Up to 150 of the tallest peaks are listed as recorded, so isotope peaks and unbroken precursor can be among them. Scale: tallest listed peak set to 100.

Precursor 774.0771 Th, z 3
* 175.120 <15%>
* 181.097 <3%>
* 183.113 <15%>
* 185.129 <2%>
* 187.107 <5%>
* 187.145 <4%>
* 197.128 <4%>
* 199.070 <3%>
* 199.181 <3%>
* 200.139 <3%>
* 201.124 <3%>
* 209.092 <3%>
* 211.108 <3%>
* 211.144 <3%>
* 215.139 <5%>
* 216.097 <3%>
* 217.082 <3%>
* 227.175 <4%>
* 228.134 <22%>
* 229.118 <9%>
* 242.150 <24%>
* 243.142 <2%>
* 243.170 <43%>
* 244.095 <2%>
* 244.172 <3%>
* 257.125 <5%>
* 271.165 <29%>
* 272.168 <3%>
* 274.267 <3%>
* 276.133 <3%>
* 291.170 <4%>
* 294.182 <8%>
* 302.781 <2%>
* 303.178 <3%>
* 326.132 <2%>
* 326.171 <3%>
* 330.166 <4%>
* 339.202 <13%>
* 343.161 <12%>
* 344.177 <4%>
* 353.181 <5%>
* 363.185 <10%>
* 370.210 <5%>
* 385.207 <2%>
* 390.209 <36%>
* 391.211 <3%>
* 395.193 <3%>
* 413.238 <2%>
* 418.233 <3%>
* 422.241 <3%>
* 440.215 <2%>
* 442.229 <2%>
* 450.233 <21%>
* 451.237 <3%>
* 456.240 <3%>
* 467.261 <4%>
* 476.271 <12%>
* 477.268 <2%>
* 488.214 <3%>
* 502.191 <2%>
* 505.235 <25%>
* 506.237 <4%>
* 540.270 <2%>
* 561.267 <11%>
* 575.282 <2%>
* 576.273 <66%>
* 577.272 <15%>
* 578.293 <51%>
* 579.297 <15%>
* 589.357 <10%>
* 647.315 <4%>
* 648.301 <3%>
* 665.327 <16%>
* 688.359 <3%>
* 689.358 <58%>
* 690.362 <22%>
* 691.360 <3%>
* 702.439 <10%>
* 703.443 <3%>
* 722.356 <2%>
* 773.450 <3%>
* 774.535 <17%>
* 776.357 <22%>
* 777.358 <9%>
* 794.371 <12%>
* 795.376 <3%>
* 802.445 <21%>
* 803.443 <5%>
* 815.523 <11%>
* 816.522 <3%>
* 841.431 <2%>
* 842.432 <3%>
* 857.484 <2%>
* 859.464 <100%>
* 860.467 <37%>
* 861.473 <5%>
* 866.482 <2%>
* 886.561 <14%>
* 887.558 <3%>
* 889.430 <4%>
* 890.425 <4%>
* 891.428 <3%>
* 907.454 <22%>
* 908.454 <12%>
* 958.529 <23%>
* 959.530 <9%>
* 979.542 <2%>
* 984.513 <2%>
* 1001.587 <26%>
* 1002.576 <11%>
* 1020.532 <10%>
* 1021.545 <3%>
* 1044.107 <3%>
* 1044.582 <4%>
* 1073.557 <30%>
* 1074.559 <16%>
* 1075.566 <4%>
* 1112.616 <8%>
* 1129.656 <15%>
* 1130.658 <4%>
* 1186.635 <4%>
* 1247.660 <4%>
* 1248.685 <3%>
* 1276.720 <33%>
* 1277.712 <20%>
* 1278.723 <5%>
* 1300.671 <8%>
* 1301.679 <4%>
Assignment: (-17.03)-QPLQQSELINLDVGLIADSQR
Match confidence: almost certain, 99%
Modified residues: cyclisation to pyroglutamate on the N-terminus | Bond coverage: 18 of 20 | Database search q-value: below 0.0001 | Neutral mass: 2319.209 Da | Residues the ladder does not order: Q1-P2, L3-Q4
Peak assignments: y8 859.464; y5 576.273; y6 689.358; b5 578.293; y8 iso1 860.467; y3 390.209; y10 1073.557; y4 505.235; internal-LQ 242.150; y9 958.529; b8 907.454; b7-H2O 776.357; y6 iso1 690.362; internal-IN 228.134; y7 802.445; b4 450.233; b6 665.327; y10 iso1 1074.559; y1 175.120; y5 iso1 577.272; b5 iso1 579.297; internal-PLQ 339.202; b8 iso1 908.454; b7 794.371; internal-NLD 343.161; b5-NH3 561.267; b9 1020.532; b7-H2O iso1 777.358; y9 iso1 959.530; internal-LD 229.118; y12 1300.671; a3 294.182; internal-QQ 257.125; y7 iso1 803.443; internal-LQQ 370.210; y8 iso2 861.473; y4 iso1 506.237; y12 iso1 1301.679; b11 1247.660; b8-NH3 890.425; internal-PLQQ 467.261; internal-LI 227.175; b8-H2O 889.430; y10 iso2 1075.566; y11 1186.635; internal-SEL 330.166; b6-H2O 647.315; b4 iso1 451.237; internal-LI-CO 199.181; internal-QS 216.097; b8-NH3 iso1 891.428; b6-NH3 648.301; y4-NH3 488.214; internal-IN-CO 200.139; y3 iso1 391.211; y8-NH3 842.432; internal-PL 211.144; y6 iso2 691.360; a2 181.097; a4 422.241; internal-SE 217.082; y2 303.178; internal-SE-H2O 199.070; b7 iso1 795.376; b2 209.092; internal-LD-CO 201.124; internal-IA 185.129; internal-LDVG 385.207; internal-LIAD 413.238; internal-NLDV 442.229

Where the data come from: Origin (species): Drosophila melanogaster. Sample details: material: flight muscle. Proteins were subjected to digestion with trypsin. Data were collected with HCD fragmentation on Q Exactive HF.